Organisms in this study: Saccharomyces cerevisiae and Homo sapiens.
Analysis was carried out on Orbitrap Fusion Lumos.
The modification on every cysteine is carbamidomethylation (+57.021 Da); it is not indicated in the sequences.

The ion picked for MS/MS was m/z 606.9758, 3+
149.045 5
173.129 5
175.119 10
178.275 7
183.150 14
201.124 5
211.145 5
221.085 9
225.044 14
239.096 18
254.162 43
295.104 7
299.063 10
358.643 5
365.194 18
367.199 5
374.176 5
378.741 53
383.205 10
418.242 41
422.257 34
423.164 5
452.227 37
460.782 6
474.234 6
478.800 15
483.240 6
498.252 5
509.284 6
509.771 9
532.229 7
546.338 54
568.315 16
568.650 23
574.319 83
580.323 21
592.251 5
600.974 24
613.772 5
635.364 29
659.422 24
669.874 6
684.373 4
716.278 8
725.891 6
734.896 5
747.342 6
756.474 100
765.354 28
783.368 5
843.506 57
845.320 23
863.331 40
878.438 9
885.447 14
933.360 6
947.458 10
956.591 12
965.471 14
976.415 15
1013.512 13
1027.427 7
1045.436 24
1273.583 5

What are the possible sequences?
RPES(+79.97)PSEISPIKGSVR
Confidence in the match: firm

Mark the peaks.
y1 (175.119) | y4 (418.242) | y5 (546.338) | y6 (659.422) | y7 (756.474) | y7^2 (378.741) | y8 (843.506) | y8^2 (422.257) | y9 (956.591) | y9^2 (478.800) | y12^2 (635.364) | b2 (254.162) | b3 (383.205) | b7 (863.331) | b8 (976.415) | b9^2 (532.229) | b11 (1273.583) | y13-98^2 (669.874) | b3-18 (365.194) | b4-98 (452.227) | b6-18 (716.278) | b6-18^2 (358.643) | b7-98 (765.354) | b7-18 (845.320) | b7-18^2 (423.164) | b8-98 (878.438) | b9-98 (965.471) | b9-18 (1045.436) | b9-98^2 (483.240) | precursor-98^3 (574.319) | precursor-18^3 (600.974) | int IS-28 (173.129) | int PI-28 (183.150) | int IS (201.124) | int PI (211.145)